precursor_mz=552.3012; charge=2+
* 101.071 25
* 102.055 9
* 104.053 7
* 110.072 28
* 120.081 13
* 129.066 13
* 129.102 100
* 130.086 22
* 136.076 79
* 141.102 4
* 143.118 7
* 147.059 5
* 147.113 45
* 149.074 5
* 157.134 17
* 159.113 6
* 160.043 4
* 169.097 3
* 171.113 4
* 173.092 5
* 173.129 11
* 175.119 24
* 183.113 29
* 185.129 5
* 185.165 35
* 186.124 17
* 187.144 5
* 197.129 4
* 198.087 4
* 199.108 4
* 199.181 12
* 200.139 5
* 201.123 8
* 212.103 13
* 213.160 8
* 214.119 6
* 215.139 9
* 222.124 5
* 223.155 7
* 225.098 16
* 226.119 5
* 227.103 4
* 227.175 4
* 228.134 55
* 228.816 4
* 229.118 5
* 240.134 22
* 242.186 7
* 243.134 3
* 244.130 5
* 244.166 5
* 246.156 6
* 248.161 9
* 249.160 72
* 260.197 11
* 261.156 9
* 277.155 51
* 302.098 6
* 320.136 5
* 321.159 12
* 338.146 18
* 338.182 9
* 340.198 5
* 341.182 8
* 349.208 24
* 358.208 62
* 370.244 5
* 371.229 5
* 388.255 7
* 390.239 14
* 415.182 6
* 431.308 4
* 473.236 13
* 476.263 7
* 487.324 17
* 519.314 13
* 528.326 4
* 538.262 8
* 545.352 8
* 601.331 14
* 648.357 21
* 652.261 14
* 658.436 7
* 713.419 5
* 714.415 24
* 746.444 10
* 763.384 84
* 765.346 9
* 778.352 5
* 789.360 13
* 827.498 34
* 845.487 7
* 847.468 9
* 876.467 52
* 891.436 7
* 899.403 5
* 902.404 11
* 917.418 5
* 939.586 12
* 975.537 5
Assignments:
147.11: y1+
248.16: y2+
349.21: y3+
519.31: y5+
648.36: y6+
763.38: y7+
876.47: y8+
975.54: y9+
129.07: b2+
228.13: b3+
129.10: y1-H2O+
130.09: y1-NH3+
101.07: a2+
200.14: a3+
302.10: int(DEG)
415.18: int(IDEG)
102.06: imm(E)
Possible peptides:
1. GAVIDEGLTTK [99%]
PTMs: none
Error: +0.8 ppm
Matched intensity: 32%
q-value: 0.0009

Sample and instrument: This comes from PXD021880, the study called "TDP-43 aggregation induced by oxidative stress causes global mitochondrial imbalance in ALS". The sample under study is from Mus musculus. Protease used: trypsin. Tandem mass spectra were obtained on Q Exactive HF. The peak lists were processed by MaxQuant, which moves fragments of known charge to their 1+ m/z.